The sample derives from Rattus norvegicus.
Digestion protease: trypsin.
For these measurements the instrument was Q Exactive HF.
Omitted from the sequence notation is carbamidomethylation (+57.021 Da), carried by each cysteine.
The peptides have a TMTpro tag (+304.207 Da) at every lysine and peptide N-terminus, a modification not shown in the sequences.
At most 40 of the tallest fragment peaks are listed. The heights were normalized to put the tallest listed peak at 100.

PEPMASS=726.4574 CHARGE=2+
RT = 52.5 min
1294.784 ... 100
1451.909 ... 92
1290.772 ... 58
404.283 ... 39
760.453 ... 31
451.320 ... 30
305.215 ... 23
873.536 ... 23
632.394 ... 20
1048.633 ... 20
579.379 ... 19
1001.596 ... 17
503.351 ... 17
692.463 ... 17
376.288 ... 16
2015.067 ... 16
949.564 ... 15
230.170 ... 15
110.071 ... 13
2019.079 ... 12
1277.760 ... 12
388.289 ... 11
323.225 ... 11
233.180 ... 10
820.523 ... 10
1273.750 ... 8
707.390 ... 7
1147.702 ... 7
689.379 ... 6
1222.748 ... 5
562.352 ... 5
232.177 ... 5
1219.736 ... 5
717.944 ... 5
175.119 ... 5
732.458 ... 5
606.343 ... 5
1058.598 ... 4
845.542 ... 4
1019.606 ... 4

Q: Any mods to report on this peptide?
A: No, nothing to report.

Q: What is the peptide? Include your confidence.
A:
* VVEQLQK: 99%

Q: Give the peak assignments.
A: {"1451.909": "precursor", "404.283": "b1", "760.453": "b4", "451.320": "y1", "305.215": "cleaved tag", "873.536": "b5", "632.394": "b3", "1048.633": "y6", "579.379": "y2", "1001.596": "b6", "503.351": "b2", "692.463": "y3", "376.288": "a1", "949.564": "y5", "820.523": "y4", "562.352": "y2-NH3", "717.944": "precursor-NH3++", "732.458": "a4", "845.542": "a5"}

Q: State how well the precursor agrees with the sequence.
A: The m/z calculates to 726.4575, so the error is -0.1 ppm.

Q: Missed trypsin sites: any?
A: It has none.